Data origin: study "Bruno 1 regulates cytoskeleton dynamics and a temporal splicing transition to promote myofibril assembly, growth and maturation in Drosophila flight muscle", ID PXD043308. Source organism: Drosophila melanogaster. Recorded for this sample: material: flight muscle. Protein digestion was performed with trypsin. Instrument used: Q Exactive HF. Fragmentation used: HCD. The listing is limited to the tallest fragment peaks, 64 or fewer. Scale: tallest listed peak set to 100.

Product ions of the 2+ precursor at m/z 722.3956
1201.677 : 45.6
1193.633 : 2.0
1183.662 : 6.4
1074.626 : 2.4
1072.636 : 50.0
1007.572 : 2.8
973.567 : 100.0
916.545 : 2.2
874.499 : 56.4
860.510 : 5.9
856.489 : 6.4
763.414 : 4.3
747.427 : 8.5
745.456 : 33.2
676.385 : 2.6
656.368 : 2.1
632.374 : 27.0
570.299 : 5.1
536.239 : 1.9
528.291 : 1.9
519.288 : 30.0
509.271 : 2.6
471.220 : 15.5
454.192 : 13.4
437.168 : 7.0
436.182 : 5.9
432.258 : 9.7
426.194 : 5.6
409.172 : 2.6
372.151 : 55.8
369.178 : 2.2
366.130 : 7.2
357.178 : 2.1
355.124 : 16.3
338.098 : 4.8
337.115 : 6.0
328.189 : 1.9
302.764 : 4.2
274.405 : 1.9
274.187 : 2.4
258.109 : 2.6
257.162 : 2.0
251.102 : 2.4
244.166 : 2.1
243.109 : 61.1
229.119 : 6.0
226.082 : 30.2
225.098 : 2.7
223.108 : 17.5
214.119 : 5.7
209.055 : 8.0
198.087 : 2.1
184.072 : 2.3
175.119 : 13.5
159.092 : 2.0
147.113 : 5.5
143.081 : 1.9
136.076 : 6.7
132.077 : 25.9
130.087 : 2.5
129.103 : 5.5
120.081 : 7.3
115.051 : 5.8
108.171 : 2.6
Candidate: NQEVVELISSAVR
Confidence: very high
Modifications: none; Monoisotopic mass: 1442.7729 Da; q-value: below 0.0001; Organism: Drosophila melanogaster; Precursor neutral mass: 1442.777 Da
Fragment annotation: y1 175.119; y2 274.187; y4 432.258; y5 519.288; y6 632.374; y7 745.456; y8 874.499; y9 973.567; y10 1072.636; y11 1201.677; b2 243.109; b3 372.151; b4 471.220; y2-NH3 257.162; y8-H2O 856.489; y11-H2O 1183.662; y12-H2O 2+ 656.368; b2-H2O 225.098; b2-NH3 226.082; b3-NH3 355.124; b4-NH3 454.192; internal EV 229.119; internal QE 258.109; internal EVV 328.189; internal QEV 357.178
Probably mixed in: SYDAFLASESLIK (2+, m/z 722.37): y1 147.113; b2 251.102; b3 366.130; b4 437.168; y6 676.385; y7 747.427; y8 860.510; y9 1007.572; y11 1193.633